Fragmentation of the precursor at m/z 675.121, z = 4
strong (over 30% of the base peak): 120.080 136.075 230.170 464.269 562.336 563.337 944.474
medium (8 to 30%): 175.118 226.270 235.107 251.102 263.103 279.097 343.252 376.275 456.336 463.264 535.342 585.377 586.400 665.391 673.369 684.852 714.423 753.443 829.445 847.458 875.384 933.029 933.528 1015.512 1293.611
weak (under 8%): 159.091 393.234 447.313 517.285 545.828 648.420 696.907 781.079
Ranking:
* [TMT6plex]-QSIDALK[TMT6plex]DWFRDEMQK[TMT6plex] - 60%
* another sequence or form - 40%
Interpreted peaks: 120.080 is Imm-F, 159.091 is Imm-W, 230.170 is cleaved tag, 376.275 is y1, 665.391 is b8²⁺, 673.369 is b4, 684.852 is y8²⁺

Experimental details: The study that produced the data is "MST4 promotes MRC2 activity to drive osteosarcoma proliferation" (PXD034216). Derived from Homo sapiens. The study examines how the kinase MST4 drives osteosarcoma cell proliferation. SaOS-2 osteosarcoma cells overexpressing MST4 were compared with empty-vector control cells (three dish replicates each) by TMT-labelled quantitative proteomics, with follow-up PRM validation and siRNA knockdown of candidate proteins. Conditions of this sample: strain: SaOS-2; material: osteosarcoma cells; tmt mix: MST4 overexpression and empty vector control, three replicates each. Protease used: trypsin. Peptides were fragmented with HCD and the spectra were recorded on Orbitrap Fusion.